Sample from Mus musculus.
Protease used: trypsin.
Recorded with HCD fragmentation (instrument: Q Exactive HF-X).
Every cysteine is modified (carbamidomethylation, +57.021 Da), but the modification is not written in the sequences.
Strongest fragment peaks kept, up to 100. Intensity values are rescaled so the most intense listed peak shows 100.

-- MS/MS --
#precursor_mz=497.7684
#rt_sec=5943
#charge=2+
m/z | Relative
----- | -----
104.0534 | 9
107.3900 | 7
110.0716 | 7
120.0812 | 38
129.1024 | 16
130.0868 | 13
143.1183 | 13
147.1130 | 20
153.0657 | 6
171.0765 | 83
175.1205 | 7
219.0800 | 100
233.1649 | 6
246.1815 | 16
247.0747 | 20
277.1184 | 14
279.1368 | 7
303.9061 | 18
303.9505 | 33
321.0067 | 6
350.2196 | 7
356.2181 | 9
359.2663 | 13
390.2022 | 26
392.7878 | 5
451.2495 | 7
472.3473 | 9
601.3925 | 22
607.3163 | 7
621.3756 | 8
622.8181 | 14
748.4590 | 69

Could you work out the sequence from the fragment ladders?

A neutral mass of 993.522 Da follows from the precursor at m/z 497.7684 with charge 2+.

y-ion series, C-terminus onward, starting at 19.018 (water plus a proton):
y1 147.1130: +128.0952 = K
y2 246.1815: +99.0685 = V
y3 359.2663: +113.0848 = L/I
y4 472.3473: +113.0810 = L/I
y5 601.3925: +129.0452 = E
y6 748.4590: +147.0665 = F
Step from the final y ion to the whole peptide (MH+): 246.07 = maybe D + M; order not shown

From these steps alone: <246.07>FELLVK. L stands for leucine or isoleucine, which have the same mass.

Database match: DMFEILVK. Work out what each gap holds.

DM accounts for the 246.07 gap (calc. 246.067).
The peptide's calculated mass is 993.521 Da.

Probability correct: 99%
Interpreted peaks: imm(M) at 104.05 | imm(F) at 120.08 | y1-H2O at 129.10 | y1-NH3 at 130.09 | y1 at 147.11 | a2 at 219.08 | y2 at 246.18 | b2 at 247.07 | internal FE at 277.12 | internal EIL at 356.22 | y3 at 359.27 | internal FEI at 390.20 | y4 at 472.35 | y5 at 601.39 | y6 at 748.46